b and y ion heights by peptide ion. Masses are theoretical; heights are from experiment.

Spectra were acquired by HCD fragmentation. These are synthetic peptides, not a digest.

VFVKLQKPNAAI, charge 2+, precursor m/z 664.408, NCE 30
247.144|100 "b2+"
854.509|43 "y8+"
485.272|39 "y5+"
132.102|37 "y1+"
982.604|32 "y9+"
541.340|31 "y10++"
491.806|30 "y9++"
741.425|27 "y7+"
613.367|26 "y6+"
346.213|22 "b3+"
587.392|22 "b5+"
614.874|20 "y11++"
1081.673|19 "y10+"
715.450|18 "b6+"
598.861|16 "b11++"
843.545|9 "b7+"
203.139|8 "y2+"
474.307|8 "b4+"
563.343|6 "b10++"

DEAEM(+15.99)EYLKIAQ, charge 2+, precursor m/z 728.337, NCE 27
147.076|100 "y1+"
218.114|83 "y2+"
245.077|64 "b2+"
459.293|60 "y4+"
316.114|38 "b3+"
572.377|34 "y5+"
997.382|34 "b8+"
1011.518|34 "y8+"
735.440|33 "y6+"
864.483|29 "y7+"
1238.561|24 "b10+"
884.298|22 "b7+"
445.157|20 "b4+"
1309.598|19 "b11+"
506.263|17 "y8++"
606.302|15 "y10++"
721.234|14 "b6+"
331.198|13 "y3+"
592.192|12 "b5+"
1140.561|12 "y9+"
563.242|11 "b9++"
1125.477|9 "b9+"
570.784|8 "y9++"
1211.598|8 "y10+"
619.784|6 "b10++"
655.303|6 "b11++"

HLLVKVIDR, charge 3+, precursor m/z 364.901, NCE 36
251.150|100 "b2+"
175.119|80 "y1+"
403.230|66 "y3+"
502.298|56 "y4+"
364.234|37 "b3+"
290.146|23 "y2+"
630.393|13 "y5+"
463.303|11 "b4+"
365.235|7 "y6++"
729.462|6 "y6+"
345.737|1 "b6++"

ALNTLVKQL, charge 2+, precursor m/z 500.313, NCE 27
815.499|100 "y7+"
185.128|99 "b2+"
487.324|96 "y4+"
388.255|88 "y3+"
600.408|53 "y5+"
701.456|48 "y6+"
400.219|39 "b4+"
260.160|36 "y2+"
299.171|32 "b3+"
132.102|30 "y1+"
868.525|28 "b8+"
513.303|26 "b5+"
612.372|19 "b6+"
408.253|13 "y7++"
434.766|9 "b8++"
464.795|7 "y8++"
740.466|6 "b7+"
928.583|3 "y8+"
351.231|2 "y6++"
370.737|2 "b7++"

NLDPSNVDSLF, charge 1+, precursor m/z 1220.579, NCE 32
228.134|100 "b2+"
740.357|90 "b7+"
343.161|68 "b3+"
878.425|64 "y8+"
641.289|30 "b6+"
942.416|15 "b9+"
440.214|12 "b4+"
580.298|12 "y5+"
1055.500|9 "b10+"
481.229|8 "y4+"
279.170|6 "y2+"
694.341|6 "y6+"
855.384|5 "b8+"
166.086|3 "y1+"
993.452|3 "y9+"

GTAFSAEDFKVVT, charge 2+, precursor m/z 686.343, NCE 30
1153.552|100 "b11+"
995.504|78 "y9+"
120.066|52 "y1+"
219.134|52 "y2+"
230.114|38 "b3+"
159.076|28 "b2+"
446.297|28 "y4+"
908.472|28 "y8+"
1054.484|28 "b10+"
377.182|24 "b4+"
593.366|22 "y5+"
837.435|20 "y7+"
926.389|20 "b9+"
464.214|16 "b5+"
708.393|16 "y6+"
779.321|16 "b8+"
1142.573|16 "y10+"
1252.621|16 "b12+"
535.251|10 "b6+"
664.294|10 "b7+"
577.280|6 "b11++"
498.256|4 "y9++"
527.746|4 "b10++"
571.790|4 "y10++"